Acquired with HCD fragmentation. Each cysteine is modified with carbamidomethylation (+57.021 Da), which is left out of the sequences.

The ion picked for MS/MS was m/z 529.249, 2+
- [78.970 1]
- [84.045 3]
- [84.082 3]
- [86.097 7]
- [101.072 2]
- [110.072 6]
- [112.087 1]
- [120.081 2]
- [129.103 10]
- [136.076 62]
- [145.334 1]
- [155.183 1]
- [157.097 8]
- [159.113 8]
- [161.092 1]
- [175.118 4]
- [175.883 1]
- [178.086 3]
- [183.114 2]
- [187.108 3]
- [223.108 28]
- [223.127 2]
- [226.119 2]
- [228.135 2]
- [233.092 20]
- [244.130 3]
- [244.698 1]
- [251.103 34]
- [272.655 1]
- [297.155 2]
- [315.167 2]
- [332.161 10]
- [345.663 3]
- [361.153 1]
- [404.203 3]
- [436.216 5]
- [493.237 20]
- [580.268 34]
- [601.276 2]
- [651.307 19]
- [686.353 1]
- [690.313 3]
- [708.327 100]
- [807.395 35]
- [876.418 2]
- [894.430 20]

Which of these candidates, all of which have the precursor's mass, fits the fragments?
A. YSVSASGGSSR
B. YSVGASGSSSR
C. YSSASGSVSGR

Answer: B

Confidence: 99%
Fragment matches:
imm(R-NH3): 112.09
internal VG-CO: 129.10
imm(Y): 136.08
internal VG: 157.10
internal SV-CO: 159.11
y1+: 175.12
internal SV: 187.11
a2+: 223.11
internal SVG-H2O: 226.12
internal VGA: 228.14
b2-H2O+: 233.09
internal SVG: 244.13
b2+: 251.10
internal SVGA: 315.17
b3-H2O+: 332.16
y8-H2O++: 345.66
y9++: 404.20
y4+: 436.22
y5+: 493.24
y6+: 580.27
y7+: 651.31
y8-H2O+: 690.31
y8+: 708.33
y9+: 807.40
y10-H2O+: 876.42
y10+: 894.43